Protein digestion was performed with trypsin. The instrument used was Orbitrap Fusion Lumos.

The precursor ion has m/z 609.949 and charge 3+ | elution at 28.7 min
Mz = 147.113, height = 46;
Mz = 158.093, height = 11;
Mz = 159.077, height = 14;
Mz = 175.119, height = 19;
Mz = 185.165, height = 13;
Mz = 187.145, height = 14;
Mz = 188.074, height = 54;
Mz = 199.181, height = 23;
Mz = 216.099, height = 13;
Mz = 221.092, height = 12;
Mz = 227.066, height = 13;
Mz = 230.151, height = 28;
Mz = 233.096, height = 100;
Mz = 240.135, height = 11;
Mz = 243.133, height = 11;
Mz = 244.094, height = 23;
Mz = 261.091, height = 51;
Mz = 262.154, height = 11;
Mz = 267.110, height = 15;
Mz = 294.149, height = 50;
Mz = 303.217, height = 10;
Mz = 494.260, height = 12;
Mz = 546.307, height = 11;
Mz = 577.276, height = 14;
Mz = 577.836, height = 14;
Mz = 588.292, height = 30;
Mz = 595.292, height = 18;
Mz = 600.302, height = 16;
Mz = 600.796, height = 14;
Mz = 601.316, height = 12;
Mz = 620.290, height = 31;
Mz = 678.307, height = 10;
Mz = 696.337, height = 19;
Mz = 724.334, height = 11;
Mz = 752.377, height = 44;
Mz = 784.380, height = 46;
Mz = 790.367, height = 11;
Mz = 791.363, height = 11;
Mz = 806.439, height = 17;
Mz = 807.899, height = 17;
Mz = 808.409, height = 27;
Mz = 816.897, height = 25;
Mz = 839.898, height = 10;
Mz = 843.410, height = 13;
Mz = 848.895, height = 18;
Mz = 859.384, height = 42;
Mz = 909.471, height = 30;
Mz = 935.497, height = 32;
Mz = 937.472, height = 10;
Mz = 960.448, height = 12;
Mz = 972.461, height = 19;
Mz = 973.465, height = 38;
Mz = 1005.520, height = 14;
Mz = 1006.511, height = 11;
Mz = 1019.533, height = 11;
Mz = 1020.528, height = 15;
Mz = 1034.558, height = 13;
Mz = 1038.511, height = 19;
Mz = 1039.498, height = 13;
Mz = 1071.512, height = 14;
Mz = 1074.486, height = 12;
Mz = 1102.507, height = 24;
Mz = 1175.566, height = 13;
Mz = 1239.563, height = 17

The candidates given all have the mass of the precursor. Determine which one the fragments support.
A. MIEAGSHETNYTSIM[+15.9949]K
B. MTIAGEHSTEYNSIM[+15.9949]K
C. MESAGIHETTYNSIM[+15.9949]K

C, peptide MESAGIHETTYNSIM[+15.9949]K.

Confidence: very high
Ions assigned:
y1 147.113
y2 294.149
y4 494.260
y8 973.465
y9 1102.507
y10 1239.563
y10^2 620.290
y14^2 784.380
y15^2 848.895
b2 261.091
y2-CH4SO 230.151
y8-CH4SO 909.471
y9-CH4SO 1038.511
y10-CH4SO 1175.566
y10-CH4SO^2 588.292
y12-H2O^2 696.337
y14-CH4SO^2 752.377
y15-CH4SO^2 816.897
y15-H2O^2 839.898
a2 233.096
int(SAG) 216.099